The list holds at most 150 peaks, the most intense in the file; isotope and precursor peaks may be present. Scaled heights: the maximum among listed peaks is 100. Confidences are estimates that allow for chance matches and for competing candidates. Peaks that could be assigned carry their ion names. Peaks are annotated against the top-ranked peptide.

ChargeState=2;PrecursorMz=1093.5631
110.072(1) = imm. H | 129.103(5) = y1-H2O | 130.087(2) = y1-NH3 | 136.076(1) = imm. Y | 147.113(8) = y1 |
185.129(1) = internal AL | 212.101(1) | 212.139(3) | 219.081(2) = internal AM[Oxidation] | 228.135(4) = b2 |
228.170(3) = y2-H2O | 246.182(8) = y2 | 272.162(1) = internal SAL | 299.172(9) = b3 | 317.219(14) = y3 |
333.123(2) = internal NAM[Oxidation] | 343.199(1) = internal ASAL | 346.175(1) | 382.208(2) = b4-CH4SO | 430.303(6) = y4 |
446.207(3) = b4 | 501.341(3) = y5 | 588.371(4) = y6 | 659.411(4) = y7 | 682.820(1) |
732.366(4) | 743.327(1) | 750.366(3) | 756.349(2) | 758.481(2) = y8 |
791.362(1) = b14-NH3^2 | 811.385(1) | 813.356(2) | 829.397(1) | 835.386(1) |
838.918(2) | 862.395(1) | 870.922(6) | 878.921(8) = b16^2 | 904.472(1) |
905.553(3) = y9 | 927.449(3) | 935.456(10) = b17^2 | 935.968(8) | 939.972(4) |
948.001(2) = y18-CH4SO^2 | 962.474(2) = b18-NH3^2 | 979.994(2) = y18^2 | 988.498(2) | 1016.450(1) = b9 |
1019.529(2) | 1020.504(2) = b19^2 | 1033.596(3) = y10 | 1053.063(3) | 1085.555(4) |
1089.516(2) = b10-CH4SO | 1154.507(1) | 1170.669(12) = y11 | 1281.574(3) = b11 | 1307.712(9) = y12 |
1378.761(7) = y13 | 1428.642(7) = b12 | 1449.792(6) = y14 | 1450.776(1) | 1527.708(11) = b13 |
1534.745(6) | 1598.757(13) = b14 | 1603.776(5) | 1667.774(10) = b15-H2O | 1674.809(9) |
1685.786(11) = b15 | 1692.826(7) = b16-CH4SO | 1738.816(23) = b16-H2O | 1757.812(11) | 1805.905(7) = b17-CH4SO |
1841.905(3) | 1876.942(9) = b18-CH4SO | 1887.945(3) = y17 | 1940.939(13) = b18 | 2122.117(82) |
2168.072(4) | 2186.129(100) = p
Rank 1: LNAM[Oxidation]YQAAHHQFVASALAVK (99%)
Calculated monoisotopic mass: 2185.1102 Da
Source protein: Aryl-phospho-beta-D-glucosidase BglH (bglH, P40740)
Residues: 198-217
Protein's organism: Bacillus subtilis
Observed mass: 2185.112 Da

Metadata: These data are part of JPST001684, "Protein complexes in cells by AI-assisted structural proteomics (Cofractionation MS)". The analysed material came from Bacillus subtilis subsp. subtilis str. 168. Recorded for this sample: strain: 168. Proteolytic enzyme: trypsin. The peptides were measured on Q Exactive.